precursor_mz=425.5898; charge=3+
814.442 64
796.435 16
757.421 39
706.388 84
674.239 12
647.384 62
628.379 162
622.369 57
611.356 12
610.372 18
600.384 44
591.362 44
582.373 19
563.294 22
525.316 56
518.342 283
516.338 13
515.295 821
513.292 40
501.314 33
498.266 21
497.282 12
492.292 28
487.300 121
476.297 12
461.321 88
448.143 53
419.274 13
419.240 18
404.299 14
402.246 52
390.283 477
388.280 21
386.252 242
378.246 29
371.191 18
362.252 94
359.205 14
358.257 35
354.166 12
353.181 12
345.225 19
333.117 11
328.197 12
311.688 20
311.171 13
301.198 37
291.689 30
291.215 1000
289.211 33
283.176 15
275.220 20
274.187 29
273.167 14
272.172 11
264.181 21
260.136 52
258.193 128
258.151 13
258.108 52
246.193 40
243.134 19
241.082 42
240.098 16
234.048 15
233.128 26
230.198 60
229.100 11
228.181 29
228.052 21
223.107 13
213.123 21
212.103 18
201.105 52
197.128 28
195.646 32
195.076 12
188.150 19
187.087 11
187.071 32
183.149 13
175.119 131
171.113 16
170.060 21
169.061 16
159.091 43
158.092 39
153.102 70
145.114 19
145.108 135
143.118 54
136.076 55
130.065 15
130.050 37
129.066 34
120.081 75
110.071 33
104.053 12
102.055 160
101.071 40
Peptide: (+144.10)-LQELEGAVK(+144.10) [confident]
Formula: C51[13C]6H99N13[15N]2O17; Calculated monoisotopic mass: 1273.7485 Da; Error: -0.8 ppm; Matched intensity: 69%; Backbone bonds with an ion: 8 of 8; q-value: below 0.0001; Observed mass: 1273.748 Da
Ion assignments: 101.071 imm Q, 102.055 imm E, 129.066 internal-GA, 143.118 internal-AV-CO, 145.108 cleaved tag, 169.061 internal-EG-H2O, 171.113 internal-AV, 187.071 internal-EG, 195.646 y2^2, 230.198 a1, 240.098 internal-QE-H2O, 243.134 internal-EL, 258.108 internal-QE, 258.193 b1, 274.187 y1-NH3, 291.215 y1, 353.181 internal-QEL-H2O, 358.257 a2, 371.191 internal-QEL, 386.252 b2, 390.283 y2, 461.321 y3, 487.300 a3, 497.282 b3-H2O, 498.266 b3-NH3, 501.314 y4-NH3, 515.295 b3, 518.342 y4, 600.384 a4, 610.372 b4-H2O, 611.356 b4-NH3, 628.379 b4, 647.384 y5, 757.421 b5, 796.435 b6-H2O, 814.442 b6

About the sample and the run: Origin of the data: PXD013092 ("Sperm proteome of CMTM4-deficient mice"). The specimen is from Mus musculus. Sample conditions: material: sperm; itraq mix: Cmtm4 knockout and wild type. Proteolytic enzyme: trypsin. Tandem mass spectra were obtained on Q Exactive.